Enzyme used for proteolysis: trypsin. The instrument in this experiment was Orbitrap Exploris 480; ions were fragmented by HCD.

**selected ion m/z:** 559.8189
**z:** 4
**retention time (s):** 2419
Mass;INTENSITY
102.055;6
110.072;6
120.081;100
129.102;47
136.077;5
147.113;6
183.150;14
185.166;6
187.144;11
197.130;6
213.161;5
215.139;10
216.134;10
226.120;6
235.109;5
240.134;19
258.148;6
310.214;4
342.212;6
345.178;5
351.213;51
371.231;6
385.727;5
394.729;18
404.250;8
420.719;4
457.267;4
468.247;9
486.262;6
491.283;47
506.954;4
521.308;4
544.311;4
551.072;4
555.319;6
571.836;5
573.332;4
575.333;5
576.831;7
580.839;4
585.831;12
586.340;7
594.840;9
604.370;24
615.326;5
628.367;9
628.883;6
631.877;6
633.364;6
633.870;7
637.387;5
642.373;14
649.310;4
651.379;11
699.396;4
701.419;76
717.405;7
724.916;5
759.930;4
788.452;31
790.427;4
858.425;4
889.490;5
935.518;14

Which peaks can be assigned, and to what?
- 147.11: y1
- 404.25: y3
- 491.28: y4
- 604.37: y5
- 701.42: y6
- 351.21: y6^2+
- 788.45: y7
- 394.73: y7^2+
- 935.52: y8
- 575.33: y10^2+
- 631.88: y11^2+
- 258.15: b2
- 371.23: b3
- 486.26: b4
- 544.31: b9^2+
- 594.84: b10^2+
- 651.38: b11^2+
- 724.92: b12^2+
- 129.10: y1-H2O
- 342.21: y6-H2O^2+
- 385.73: y7-H2O^2+
- 240.13: b2-H2O
- 468.25: b4-H2O
- 615.33: b5-H2O
- 858.43: b7-NH3
- 585.83: b10-H2O^2+
- 642.37: b11-H2O^2+
- 102.06: a1
- 555.32: prec-H2O^4+
- 185.17: int VL-CO
- 187.14: int LT-CO
- 197.13: int LT-H2O
- 213.16: int VL
- 215.14: int LT
- 216.13: int SK
- 235.11: int FS
- 345.18: int SKE
- 120.08: immonium F

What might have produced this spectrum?
EKLDFNKVLTLFSPISKEK [firm]

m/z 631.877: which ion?
Ion y11^2+ is the peak at m/z 631.877: the last 11 residues (LTLFSPISKEK), charge 2+.

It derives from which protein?
Helicase domain protein (Amuc_1519, B2ULF3), residues 754 to 772.

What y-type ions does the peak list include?
y1, y3, y4, y5, y6, y7, y8, y10 and y11.

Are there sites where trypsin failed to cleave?
Uncut after K2, K7 and K17; total 3.